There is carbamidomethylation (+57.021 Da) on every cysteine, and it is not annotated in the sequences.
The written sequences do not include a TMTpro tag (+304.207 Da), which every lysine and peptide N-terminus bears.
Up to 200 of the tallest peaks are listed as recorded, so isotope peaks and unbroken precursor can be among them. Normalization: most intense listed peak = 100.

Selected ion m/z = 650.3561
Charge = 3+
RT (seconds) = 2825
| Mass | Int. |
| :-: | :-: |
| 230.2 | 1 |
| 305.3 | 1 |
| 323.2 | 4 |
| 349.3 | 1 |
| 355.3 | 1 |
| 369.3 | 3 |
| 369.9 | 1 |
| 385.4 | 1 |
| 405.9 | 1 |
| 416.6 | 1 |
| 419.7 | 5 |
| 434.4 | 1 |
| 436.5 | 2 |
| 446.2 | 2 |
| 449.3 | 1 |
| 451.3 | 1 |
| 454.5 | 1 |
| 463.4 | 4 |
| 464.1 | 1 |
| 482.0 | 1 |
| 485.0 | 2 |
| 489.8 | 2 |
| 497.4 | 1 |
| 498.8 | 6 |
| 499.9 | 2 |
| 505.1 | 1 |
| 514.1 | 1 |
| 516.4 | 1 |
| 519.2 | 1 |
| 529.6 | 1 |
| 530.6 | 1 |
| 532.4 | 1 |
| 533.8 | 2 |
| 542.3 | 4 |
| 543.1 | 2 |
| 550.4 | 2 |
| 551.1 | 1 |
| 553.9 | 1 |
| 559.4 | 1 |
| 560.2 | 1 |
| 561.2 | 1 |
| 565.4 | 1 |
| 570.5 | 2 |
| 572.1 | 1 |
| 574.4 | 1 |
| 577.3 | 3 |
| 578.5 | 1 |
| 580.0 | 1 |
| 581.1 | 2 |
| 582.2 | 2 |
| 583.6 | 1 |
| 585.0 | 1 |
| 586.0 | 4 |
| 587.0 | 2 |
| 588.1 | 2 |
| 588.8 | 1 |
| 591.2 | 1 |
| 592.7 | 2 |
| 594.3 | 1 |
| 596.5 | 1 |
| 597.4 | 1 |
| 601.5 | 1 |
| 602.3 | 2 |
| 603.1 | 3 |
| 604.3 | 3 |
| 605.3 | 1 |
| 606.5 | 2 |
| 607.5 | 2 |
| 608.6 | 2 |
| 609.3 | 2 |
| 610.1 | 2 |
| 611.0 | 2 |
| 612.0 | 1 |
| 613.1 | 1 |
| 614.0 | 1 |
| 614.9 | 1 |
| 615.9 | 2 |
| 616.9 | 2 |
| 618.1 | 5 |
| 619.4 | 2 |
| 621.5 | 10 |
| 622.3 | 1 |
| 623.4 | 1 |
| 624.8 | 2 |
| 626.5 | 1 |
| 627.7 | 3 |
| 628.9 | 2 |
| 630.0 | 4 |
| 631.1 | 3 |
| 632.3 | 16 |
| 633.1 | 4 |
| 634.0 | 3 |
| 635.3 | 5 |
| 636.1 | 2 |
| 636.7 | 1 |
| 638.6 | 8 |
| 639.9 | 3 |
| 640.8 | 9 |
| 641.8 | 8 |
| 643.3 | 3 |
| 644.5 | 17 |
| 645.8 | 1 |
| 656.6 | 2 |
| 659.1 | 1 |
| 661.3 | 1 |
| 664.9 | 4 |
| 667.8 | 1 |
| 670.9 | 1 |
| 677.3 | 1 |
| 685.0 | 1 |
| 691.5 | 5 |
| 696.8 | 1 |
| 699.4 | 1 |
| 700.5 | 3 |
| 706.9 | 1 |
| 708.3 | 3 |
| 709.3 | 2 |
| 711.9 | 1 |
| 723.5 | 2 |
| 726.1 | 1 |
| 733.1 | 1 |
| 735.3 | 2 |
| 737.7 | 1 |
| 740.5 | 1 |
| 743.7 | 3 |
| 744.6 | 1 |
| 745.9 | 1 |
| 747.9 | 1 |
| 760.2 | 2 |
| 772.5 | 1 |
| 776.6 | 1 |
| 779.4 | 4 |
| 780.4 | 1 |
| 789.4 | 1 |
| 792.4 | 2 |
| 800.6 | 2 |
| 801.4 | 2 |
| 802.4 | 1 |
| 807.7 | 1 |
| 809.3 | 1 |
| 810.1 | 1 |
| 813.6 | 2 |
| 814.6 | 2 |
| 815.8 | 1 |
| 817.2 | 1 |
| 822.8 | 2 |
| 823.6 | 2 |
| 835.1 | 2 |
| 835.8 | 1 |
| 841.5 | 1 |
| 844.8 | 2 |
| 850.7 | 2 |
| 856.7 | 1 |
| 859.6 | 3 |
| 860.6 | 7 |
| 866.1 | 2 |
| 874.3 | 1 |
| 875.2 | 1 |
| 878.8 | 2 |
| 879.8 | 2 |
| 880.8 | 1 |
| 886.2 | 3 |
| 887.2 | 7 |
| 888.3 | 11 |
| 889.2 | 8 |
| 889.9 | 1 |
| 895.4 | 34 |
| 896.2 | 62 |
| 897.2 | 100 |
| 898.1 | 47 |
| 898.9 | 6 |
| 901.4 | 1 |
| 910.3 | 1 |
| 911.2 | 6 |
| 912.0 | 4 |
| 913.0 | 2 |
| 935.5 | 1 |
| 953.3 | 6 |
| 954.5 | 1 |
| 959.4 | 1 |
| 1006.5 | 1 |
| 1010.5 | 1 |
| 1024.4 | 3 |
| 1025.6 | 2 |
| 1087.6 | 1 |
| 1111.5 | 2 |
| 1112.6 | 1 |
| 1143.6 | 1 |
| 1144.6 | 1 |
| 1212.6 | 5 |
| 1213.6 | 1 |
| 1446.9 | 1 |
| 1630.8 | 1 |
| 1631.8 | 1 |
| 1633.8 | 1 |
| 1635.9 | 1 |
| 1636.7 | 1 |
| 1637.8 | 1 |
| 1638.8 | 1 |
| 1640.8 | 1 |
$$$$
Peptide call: KTSASSASASNSSR
Estimated probability: 99%
Backbone bonds with an ion: 10 of 13
Protein: Zinc finger CCCH domain-containing protein 18 (ZC3H18, Q86VM9)
Ions assigned: 369.3 (b1 2+); 542.3 (b5 2+); 550.4 (y5); 586.0 (b6 2+); 621.5 (y6 or b7 2+); 644.5 (parent-H2O 3+); 664.9 (b8 2+); 700.5 (b9 2+); 708.3 (y7); 779.4 (y8); 780.4 (y8 iso1); 888.3 (b13 2+); 953.3 (y10); 954.5 (y10 iso1); 1024.4 (y11); 1025.6 (y11 iso1); 1111.5 (y12); 1112.6 (y12 iso1); 1212.6 (y13); 1213.6 (y13 iso1)

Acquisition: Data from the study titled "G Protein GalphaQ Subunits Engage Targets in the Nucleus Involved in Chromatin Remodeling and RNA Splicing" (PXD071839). Source organism: Homo sapiens. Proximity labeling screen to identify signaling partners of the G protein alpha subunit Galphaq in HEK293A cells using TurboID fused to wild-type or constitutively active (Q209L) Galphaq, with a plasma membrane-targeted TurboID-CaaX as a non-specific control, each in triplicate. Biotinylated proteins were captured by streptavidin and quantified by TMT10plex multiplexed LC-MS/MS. Sample details: strain: HEK293A; material: cells; extract: streptavidin pulldown of biotinylated proteins; multiplexed conditions: Galphaq(Q209L)-TurboID, Galphaq(wild type)-TurboID, TurboID-CaaX control. The digestion used trypsin. The instrument was Orbitrap Fusion, and the fragmentation method was CID. Fragments were measured at unit resolution, so match them within 0.5 m/z.